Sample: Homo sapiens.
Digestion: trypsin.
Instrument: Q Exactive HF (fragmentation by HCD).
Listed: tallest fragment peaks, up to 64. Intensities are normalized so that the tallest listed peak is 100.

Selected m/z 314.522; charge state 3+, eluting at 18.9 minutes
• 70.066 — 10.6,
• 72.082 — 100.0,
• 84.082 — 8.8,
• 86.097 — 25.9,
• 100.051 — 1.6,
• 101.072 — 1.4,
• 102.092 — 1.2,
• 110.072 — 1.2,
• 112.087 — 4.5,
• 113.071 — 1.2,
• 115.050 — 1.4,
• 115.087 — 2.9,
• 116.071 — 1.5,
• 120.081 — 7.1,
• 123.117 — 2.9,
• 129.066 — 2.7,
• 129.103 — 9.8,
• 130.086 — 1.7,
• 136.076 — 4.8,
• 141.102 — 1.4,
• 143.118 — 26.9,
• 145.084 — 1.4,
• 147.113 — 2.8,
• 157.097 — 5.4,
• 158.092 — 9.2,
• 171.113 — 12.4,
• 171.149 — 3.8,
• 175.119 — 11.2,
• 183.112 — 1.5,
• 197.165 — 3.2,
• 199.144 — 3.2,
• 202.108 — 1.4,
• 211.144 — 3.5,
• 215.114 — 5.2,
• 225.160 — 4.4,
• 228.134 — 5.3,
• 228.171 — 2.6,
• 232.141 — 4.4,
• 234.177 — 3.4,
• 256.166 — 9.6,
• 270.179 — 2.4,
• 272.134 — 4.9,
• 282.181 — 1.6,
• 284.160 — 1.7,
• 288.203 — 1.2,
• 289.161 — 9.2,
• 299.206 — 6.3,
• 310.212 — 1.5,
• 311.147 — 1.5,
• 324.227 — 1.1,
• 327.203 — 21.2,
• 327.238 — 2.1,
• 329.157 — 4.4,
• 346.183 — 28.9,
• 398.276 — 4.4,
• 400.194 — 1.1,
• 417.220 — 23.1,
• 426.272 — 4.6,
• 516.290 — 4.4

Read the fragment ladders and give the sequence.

Precursor m/z 314.522 at 3+ works out to 940.544 Da neutral mass.

y-ion ladder, read starting at the C-terminus, from H2O plus a proton (19.018):
y1 175.119: +156.101 = R
y2 232.141: +57.022 = G
y3 289.161: +57.020 = G
y4 346.183: +57.022 = G
y5 417.220: +71.037 = A
y6 516.290: +99.070 = V
Spacing between the final y ion and MH+: 425.26 = a stretch that the mass alone does not identify

b ladder, starting at 1.007 for a proton, read from the N-terminus:
b2 171.113: +170.106 = tentatively A + V, or G + L/I, order unknown
b3 270.179: +99.066 = V
b4 327.203: +57.024 = G
b5 426.272: +99.069 = V

Partial sequence: [170.106]VGVVAGGGR.

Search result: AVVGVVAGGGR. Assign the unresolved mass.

170.106 = AV (calculated 170.106)
The whole peptide comes to 940.545 Da, against 940.544 measured.

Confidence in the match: almost certain
Ions assigned: y1 at 175.119; y2 at 232.141; y3 at 289.161; y3²⁺ at 145.084; y4 at 346.183; y5 at 417.220; y6 at 516.290; b2 at 171.113; b3 at 270.179; b4 at 327.203; b5 at 426.272; y1-NH3 at 158.092; y2-NH3 at 215.114; y3-NH3 at 272.134; y4-NH3 at 329.157; y5-NH3 at 400.194; a2 at 143.118; a4 at 299.206; a5 at 398.276; int(AG-CO) at 101.072; int(GG) at 115.050; int(AG) at 129.066; int(VG-CO) at 129.103; int(VG) at 157.097; int(VV-CO) at 171.149; int(VV) at 199.144; int(VAG) at 228.134; int(VVG) at 256.166; V immonium at 72.082; R-NH3 immonium at 112.087